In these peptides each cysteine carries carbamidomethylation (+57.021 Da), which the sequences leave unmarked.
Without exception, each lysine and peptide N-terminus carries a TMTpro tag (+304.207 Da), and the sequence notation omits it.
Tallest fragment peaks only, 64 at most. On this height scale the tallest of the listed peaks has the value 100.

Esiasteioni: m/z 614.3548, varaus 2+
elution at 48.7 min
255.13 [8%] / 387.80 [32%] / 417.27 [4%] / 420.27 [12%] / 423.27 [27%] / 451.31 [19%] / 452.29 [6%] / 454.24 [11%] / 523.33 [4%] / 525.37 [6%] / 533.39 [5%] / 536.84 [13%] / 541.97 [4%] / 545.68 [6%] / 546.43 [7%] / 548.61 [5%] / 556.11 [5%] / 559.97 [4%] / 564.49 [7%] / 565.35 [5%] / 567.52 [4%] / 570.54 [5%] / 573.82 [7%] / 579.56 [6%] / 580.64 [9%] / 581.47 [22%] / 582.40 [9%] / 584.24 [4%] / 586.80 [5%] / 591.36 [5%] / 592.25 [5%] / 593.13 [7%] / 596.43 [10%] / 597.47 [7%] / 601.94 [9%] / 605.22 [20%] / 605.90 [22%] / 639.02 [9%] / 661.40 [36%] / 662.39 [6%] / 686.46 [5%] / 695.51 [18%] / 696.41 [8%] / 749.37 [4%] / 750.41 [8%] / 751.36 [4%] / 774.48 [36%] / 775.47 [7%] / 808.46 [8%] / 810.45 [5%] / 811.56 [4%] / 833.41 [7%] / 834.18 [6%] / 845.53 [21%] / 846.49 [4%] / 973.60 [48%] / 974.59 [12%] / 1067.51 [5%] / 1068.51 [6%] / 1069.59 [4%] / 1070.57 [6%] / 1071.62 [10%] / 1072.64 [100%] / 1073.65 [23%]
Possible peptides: {"DIGAIAQVH": 0.70, "DLGALAQVH": 0.25}
Measured neutral mass: 1226.695 Da
Fragment ions for the leading candidate:
m/z 255.13: y2
m/z 420.27: b1
m/z 454.24: y4
m/z 533.39: b2
m/z 605.22: parent-H2O(2+)
m/z 661.40: b4
m/z 662.39: b4 isotope
m/z 695.51: y7
m/z 696.41: y7 isotope
m/z 774.48: b5
m/z 775.47: b5 isotope
m/z 808.46: y8
m/z 845.53: b6
m/z 846.49: b6 isotope
m/z 973.60: b7
m/z 974.59: b7 isotope
m/z 1072.64: b8
m/z 1073.65: b8 isotope

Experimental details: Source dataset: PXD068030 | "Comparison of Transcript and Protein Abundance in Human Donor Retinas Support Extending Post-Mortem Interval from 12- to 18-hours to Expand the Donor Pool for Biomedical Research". Organism(s): Homo sapiens. Recorded for this sample: material: retina (macular punch inferior to fovea); mixed in multiplex: post-mortem interval 12 h and 18 h, 7 donors; fraction: high pH fraction 21% acetonitrile. Protein digestion was performed with trypsin. Acquisition details: instrument Orbitrap Eclipse, fragmentation CID. Low-resolution MS/MS; allow 0.5 m/z on fragment masses.